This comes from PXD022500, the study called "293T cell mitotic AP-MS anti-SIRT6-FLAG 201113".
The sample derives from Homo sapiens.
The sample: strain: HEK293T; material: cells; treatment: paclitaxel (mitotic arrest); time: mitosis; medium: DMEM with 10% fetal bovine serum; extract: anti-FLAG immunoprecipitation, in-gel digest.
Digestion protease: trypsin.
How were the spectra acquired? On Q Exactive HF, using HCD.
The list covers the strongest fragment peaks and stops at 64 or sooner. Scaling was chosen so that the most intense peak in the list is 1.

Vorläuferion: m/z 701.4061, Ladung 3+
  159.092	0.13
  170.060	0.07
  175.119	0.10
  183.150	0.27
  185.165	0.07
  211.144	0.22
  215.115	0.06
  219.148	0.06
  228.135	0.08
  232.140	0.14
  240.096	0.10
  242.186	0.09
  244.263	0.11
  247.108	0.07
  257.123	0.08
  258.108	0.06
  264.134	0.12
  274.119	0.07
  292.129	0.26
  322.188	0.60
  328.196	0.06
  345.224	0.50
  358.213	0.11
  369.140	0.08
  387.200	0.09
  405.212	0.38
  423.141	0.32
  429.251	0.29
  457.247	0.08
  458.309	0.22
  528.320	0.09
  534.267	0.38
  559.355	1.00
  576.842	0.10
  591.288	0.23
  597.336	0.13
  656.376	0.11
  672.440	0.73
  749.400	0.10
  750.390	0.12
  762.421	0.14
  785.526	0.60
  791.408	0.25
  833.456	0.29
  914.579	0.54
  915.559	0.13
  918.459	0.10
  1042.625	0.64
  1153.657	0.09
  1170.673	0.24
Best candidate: unknown
Neutral mass: 2101.196 Da